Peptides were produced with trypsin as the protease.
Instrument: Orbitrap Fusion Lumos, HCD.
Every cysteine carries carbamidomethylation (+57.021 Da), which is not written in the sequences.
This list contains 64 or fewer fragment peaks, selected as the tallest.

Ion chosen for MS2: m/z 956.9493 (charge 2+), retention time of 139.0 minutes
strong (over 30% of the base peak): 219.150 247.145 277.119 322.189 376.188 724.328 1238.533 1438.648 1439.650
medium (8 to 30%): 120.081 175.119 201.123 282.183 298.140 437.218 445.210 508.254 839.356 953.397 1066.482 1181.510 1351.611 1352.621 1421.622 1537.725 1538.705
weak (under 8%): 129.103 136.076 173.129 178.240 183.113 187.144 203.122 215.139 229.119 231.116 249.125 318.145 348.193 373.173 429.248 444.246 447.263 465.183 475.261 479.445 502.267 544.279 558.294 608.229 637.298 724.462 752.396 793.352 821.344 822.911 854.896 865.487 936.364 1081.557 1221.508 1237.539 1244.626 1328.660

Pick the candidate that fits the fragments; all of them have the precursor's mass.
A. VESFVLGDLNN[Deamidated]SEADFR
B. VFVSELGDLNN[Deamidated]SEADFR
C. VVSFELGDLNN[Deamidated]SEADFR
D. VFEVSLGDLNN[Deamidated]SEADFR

D
Matches (b and y ions) = 13 for A, 13 for B, 12 for C and 17 for D.

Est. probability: 0.99
Interpreted peaks:
322.189,y2
724.328,y6
247.145,b2
1238.533,y11
376.188,b3
219.150,a2
1439.650,y13+i
1438.648,y13
277.119,internal-FE
1066.482,y9
953.397,y8
1352.621,y12+i
839.356,y7
1351.611,y12
120.081,imm F
1181.510,y10
175.119,y1
508.254,y4
1537.725,y14
1421.622,y13-NH3
201.123,internal-SL
437.218,y3
936.364,y8-NH3
183.113,internal-SL-H2O
1221.508,y11-NH3
821.344,y7-H2O
637.298,y5
249.125,internal-FE-CO
447.263,a4
544.279,b5-H2O
373.173,internal-SLGD
229.119,internal-EV
475.261,b4
173.129,internal-SL-CO
348.193,a3